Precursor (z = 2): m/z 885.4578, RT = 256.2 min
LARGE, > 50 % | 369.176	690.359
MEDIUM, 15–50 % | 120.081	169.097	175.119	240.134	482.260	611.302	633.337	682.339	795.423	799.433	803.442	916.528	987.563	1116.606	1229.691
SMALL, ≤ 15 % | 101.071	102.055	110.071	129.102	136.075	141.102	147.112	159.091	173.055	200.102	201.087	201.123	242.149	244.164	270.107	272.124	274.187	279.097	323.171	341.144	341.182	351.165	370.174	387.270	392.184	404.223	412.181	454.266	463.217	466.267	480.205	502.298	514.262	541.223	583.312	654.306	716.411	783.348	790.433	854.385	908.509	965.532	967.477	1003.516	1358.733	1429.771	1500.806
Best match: (carb)-EPAAEIEALLGMDLVR (confidence 0.99)
PTMs: carbamylation on the N-terminus; Error: -1.1 ppm; Intensity explained: 75%; Cleavages seen: 15 of 15; From protein: Secernin-1 (SCRN1, Q12765); Species: Homo sapiens; Measured neutral mass: 1768.901 Da
Annotation:
mz,ion
175.119,y1
274.187,y2
387.270,y3
502.298,y4
633.337,y5
690.359,y6
803.442,y7
916.528,y8
987.563,y9
1116.606,y10
1229.691,y11
1358.733,y12
1429.771,y13
1500.806,y14
799.433,y15++
173.055,b1
270.107,b2
341.144,b3
412.181,b4
541.223,b5
654.306,b6
783.348,b7
854.385,b8
967.477,b9
790.433,y15-H2O++
141.102,int PA-CO
169.097,int PA
201.087,int AE
240.134,int PAA
272.124,int AAE
369.176,int PAAE
482.260,int PAAEI
611.302,int PAAEIE
102.055,imm(E)

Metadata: The sample was prepared from Homo sapiens. Conditions of this sample: material: cell line; strain: 59M. The digesting enzyme was trypsin. Note that fragmentation was by HCD.